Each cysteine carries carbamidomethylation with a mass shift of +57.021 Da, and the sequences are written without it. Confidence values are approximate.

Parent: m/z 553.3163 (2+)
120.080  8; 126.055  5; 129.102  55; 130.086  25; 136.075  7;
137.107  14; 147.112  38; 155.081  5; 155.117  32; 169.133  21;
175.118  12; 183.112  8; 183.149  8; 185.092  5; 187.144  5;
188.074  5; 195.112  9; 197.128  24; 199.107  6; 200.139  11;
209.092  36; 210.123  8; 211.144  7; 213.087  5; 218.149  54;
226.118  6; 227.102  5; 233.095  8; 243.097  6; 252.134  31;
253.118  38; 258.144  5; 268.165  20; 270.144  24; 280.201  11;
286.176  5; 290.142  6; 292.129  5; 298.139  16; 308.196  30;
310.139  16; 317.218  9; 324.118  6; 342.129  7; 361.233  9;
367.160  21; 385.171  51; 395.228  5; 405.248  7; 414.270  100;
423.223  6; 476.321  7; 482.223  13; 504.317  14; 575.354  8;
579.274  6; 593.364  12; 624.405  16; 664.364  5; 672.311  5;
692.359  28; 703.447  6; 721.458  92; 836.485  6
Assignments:
414.270 y4
721.458 y7
129.102 y1-H2O
218.149 y2
385.171 b3
253.118 b2-NH3
147.112 y1
252.134 b2-H2O
308.196 int PPI
692.359 b6
130.086 y1-NH3
270.144 b2
197.128 int PV
169.133 int PV-CO
367.160 b3-H2O
268.165 int PVA
310.139 int DPP
624.405 y6
504.317 int PPIPV
482.223 b4
200.139 y2-H2O
195.112 int PP
361.233 y7++
317.218 y3
575.354 int PPIPVA
183.149 int PI-CO
211.144 int PI
405.248 int PPIP
579.274 b5
290.142 b5++
423.223 int DPPI
836.485 y8
213.087 int DP
664.364 a6
185.092 int DP-CO
Proposed sequence: (+26)-DKDPPIPVAK
Confidence: 90%
Other possibilities: none
PTMs: an acetaldehyde adduct on the N-terminus
Theoretical neutral mass: 1104.6179 Da
From protein: Protein disulfide-isomerase A4 (PDIA4, P13667)
Taxon: Homo sapiens

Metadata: The sample was sourced from Homo sapiens. Recorded for this sample: strain: OCI-AML5; material: cells. Digestion protease: trypsin. How were the spectra acquired? On Q Exactive HF, using HCD.